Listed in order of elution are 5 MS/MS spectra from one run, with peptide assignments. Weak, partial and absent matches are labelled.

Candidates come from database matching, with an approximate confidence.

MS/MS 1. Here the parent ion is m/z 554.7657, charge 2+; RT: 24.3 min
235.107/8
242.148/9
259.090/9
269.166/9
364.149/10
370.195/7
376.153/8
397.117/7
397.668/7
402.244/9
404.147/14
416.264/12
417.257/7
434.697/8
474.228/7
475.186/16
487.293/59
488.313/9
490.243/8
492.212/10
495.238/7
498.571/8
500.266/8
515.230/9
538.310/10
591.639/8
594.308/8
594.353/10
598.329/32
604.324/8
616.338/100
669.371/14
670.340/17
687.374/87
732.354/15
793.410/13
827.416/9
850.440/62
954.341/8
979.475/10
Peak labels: 235.107 -> internal YA | 242.148 -> internal AGL | 259.090 -> b2 | 364.149 -> internal EYA | 404.147 -> b3-H2O | 416.264 -> y4 | 475.186 -> b4-H2O | 487.293 -> y5 | 490.243 -> y9++ | 598.329 -> y6-H2O | 616.338 -> y6 | 669.371 -> y7-H2O | 670.340 -> y7-NH3 | 687.374 -> y7 | 850.440 -> y8 | 979.475 -> y9
Assignment: EEYAEAGLAR
Chance of being right: 99%
Alternatives: none
Molecular formula: C47H73N13O18
Monoisotopic mass: 1107.5197 Da
Source protein: Attractin (atrn, A0A8C9YK67)
Neutral mass: 1107.517 Da

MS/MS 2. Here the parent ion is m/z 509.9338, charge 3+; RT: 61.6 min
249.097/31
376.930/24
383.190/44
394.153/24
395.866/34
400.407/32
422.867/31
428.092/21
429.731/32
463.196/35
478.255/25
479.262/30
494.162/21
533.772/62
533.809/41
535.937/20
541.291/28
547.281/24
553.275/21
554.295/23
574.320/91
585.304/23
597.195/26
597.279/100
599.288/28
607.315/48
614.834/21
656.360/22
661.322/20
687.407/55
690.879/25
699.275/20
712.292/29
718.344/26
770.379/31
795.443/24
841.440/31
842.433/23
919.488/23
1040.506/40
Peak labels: 463.196 -> b4 | 574.320 -> y5 | 599.288 -> b10++ | 614.834 -> y10++ | 687.407 -> y6
Assignment: MPAYQHLLDQAIK
Chance of being right: 65%
Alternatives: none
Neutral mass: 1526.780 Da

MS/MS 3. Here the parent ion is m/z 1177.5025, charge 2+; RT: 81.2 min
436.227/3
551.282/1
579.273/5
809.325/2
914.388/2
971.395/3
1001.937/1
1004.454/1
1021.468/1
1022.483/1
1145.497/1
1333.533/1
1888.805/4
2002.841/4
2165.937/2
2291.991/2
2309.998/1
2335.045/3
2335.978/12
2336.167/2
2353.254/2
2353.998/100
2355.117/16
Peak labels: 436.227 -> y4 | 551.282 -> a5 | 579.273 -> b5 | 914.388 -> y8 | 971.395 -> y9 | 1001.937 -> y18++ | 1145.497 -> p-CH4SO++ | 1888.805 -> y17 | 2002.841 -> y18 | 2165.937 -> y19 | 2353.998 -> p
Assignment: TSYNLNDVLSEM[+15.9949]GMTDMFGGR
Chance of being right: 90%
Alternatives: none
Molecular formula: C97H152N26O36S3
Monoisotopic mass: 2353.0025 Da
Source protein: Thyroxine-binding globulin (LOC116057271, A0A8D0AQL3)
Neutral mass: 2352.990 Da

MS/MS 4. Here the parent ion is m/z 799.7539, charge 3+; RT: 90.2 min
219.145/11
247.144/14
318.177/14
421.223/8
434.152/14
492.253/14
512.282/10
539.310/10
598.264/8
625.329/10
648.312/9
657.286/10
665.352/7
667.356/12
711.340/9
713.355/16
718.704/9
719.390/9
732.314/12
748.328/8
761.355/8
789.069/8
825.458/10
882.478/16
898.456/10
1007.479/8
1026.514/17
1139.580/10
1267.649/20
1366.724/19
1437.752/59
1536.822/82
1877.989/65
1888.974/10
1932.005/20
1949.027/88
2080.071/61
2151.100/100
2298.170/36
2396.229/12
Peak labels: 219.145 -> a2 | 247.144 -> b2 | 318.177 -> b3 | 625.329 -> y10-H2O++ | 648.312 -> y5 | 719.390 -> y12++ | 825.458 -> y14++ | 882.478 -> y15++ | 898.456 -> y7 | 1026.514 -> y8 | 1139.580 -> y9 | 1267.649 -> y10 | 1366.724 -> y11 | 1437.752 -> y12 | 1536.822 -> y13 | 1877.989 -> y16 | 1932.005 -> y17-NH3 | 1949.027 -> y17 | 2080.071 -> y18 | 2151.100 -> y19 | 2298.170 -> y20
Assignment: VFAMANNLVAVQIQHIC[+57.0215]EAIR
Chance of being right: 99%
Alternatives: none
Molecular formula: C105H173N31O29S2
Monoisotopic mass: 2396.2457 Da
Source protein: Complement C3-like (LOC116042833, A0A8C9X1I5)
Neutral mass: 2396.240 Da

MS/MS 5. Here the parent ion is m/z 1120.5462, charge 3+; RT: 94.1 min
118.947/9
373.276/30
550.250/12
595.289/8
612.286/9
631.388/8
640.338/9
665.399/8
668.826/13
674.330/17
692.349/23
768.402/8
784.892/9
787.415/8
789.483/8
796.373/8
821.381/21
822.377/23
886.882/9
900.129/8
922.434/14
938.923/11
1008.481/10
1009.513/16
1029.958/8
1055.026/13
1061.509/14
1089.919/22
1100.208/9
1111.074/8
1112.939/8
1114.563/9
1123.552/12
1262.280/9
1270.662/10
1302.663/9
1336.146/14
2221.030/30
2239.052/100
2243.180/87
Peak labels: 373.276 -> y3 | 668.826 -> y11++ | 674.330 -> b6-H2O | 692.349 -> b6 | 821.381 -> b7 | 1055.026 -> y18-NH3++ | 1114.563 -> p-H2O+++
Assignment: FC[+57.0215]ASLLEPSQTLEM[+15.9949]SVTLM[+15.9949]C[+57.0215]QEANTILLK
Chance of being right: 60%
Alternatives: none
Neutral mass: 3358.617 Da

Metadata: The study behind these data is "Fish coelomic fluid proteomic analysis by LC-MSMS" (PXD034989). enzyme=trypsin. Acquisition was done on timsTOF Pro.